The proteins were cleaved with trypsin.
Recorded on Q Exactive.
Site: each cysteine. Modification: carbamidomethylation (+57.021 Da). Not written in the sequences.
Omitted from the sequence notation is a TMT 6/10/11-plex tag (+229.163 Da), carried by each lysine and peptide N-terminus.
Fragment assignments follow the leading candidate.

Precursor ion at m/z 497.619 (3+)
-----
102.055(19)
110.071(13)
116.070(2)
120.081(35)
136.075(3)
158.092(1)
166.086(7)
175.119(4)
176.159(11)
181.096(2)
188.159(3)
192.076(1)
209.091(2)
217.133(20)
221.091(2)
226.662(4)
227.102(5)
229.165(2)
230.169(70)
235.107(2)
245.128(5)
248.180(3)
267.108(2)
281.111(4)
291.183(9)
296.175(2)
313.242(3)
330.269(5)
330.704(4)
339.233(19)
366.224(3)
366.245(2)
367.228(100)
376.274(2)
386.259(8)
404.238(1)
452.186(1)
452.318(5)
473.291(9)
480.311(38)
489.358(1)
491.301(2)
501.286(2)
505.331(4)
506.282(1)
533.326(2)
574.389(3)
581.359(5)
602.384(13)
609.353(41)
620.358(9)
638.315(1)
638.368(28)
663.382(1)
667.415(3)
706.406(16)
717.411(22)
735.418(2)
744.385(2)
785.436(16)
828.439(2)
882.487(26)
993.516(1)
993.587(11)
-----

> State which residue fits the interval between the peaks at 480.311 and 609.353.
Taking the difference yields 129.042, in agreement with glutamate (E), residue mass 129.043.

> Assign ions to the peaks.
y1 at 166.086, y2 at 281.111, y3 at 638.368, y4 at 785.436, y5 at 882.487, b1 at 367.228, b2 at 480.311, b3 at 609.353, b4 at 706.406, b7²⁺ at 663.382, y3-H2O at 620.358, y6-H2O at 993.516, b3-H2O²⁺ at 296.175, a1 at 339.233, a2 at 452.318, a3 at 581.359, internal EP-H2O at 209.091, internal PF-CO at 217.133, internal EP at 227.102, internal PF at 245.128, internal KD at 473.291, internal FK at 505.331, internal PFK at 602.384, internal PFKD at 717.411, immonium E at 102.055, immonium H at 110.071, immonium F at 120.081, whole tag at 230.169

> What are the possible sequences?
* HLEPFKDF (confidence 99%)

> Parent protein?
Uncharacterized protein (NEMVEDRAFT_v1g230515, A7SM62), residues 321 to 328.

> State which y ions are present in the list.
y1, y2, y3, y4 and y5.